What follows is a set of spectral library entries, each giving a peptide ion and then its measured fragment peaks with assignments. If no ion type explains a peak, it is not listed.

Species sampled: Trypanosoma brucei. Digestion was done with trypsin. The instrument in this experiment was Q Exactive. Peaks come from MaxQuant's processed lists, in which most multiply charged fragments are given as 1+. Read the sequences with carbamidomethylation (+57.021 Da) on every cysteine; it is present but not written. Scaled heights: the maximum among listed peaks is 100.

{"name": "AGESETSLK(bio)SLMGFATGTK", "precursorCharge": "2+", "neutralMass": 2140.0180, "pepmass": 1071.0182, "mz": [101.072, 102.056, 120.081, 129.066, 129.103, 130.087, 147.113, 187.071, 199.072, 201.124, 217.082, 258.109, 305.183, 327.129, 406.230, 477.269, 624.328, 681.358, 740.385, 757.345, 812.399, 925.488, 1012.515, 1366.685, 1566.789], "intensity": [11, 7, 19, 4, 16, 6, 12, 6, 4, 4, 7, 9, 17, 5, 25, 25, 6, 62, 4, 7, 31, 21, 100, 41, 12], "ann": ["a(2)", "imm E", "imm F", "b(2)", "y(1)-H2O", "y(1)-NH3", "y(1)", "internal GE", "internal ES-H2O", "internal SL", "internal ES", "b(3)", "y(3)", "b(4)-H2O", "y(4)", "y(5)", "y(6)", "y(7)", "y(12)++", "b(8)-H2O", "y(8)", "y(9)", "y(10)", "y(11)", "y(13)"]}
Conf.: 0.90

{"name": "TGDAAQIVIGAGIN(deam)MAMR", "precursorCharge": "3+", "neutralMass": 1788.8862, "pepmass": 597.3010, "mz": [143.118, 171.113, 175.119, 274.103, 377.197, 416.179, 508.238, 544.236, 606.237, 623.264, 639.311, 657.321, 756.391, 793.369, 864.409, 921.428, 1034.516], "intensity": [12, 7, 22, 10, 11, 6, 58, 21, 7, 100, 8, 37, 29, 43, 10, 61, 28], "ann": ["internal IG-CO", "internal IG", "y(1)", "b(3)", "y(3)", "b(5)", "y(4)", "b(6)", "y(5)-NH3", "y(5)", "b(7)-H2O", "b(7)", "b(8)", "y(7)", "y(8)", "y(9)", "y(10)"]}
Conf.: 0.99